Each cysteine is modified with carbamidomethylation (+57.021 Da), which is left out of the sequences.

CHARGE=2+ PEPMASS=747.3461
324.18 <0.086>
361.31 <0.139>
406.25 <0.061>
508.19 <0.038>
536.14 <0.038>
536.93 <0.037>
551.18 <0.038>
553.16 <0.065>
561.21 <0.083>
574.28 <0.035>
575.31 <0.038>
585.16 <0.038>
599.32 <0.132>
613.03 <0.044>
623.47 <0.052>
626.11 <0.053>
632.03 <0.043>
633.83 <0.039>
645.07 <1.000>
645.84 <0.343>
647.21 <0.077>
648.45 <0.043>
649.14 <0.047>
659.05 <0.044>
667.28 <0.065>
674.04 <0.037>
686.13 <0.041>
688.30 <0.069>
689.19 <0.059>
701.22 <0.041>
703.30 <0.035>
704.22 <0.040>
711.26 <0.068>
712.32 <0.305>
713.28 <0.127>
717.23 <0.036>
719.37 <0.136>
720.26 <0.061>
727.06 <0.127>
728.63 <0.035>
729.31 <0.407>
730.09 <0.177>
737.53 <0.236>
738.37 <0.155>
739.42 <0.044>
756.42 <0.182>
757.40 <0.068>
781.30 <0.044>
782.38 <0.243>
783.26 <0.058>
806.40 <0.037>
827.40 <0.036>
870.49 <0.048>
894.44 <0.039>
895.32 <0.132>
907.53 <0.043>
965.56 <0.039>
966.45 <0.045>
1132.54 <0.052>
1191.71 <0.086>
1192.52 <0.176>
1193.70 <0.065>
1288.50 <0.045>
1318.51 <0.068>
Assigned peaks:
y_3 +CAR	406.25
y_4 +F	553.16
y_5 +N	667.28
y_6 +N[Deamidated]	782.38
y_7 +I	895.32
y_8 +A	966.45
y_10 +PE	1192.52
y_11^2+ +P	645.07
b_6	599.32
b_7 +I	712.32
b_8 +N[Deamidated]	827.40
y_4-17	536.14
b_7 iso1	713.28
y_6 iso1	783.26
y_10 iso1	1193.70
Leading candidate: GFPPEAIN[Deamidated]NFCAR (very high)
Precursor error: +0.5 ppm
Share of listed intensity explained: 40%
Cleavages seen: 8 of 12
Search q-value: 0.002

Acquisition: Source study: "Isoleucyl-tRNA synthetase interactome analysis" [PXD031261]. The analysed material came from Homo sapiens. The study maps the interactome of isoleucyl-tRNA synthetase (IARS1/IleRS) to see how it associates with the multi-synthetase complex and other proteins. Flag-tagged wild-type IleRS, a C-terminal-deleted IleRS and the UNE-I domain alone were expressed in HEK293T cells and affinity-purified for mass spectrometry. Sample details: strain: HEK293T; material: cells; extract: anti-Flag affinity purification eluate, in-gel tryptic digest. Proteins were subjected to digestion with trypsin. Note that the data were acquired on Orbitrap Fusion Lumos with CID fragmentation. Fragment m/z values are accurate only to about 0.5.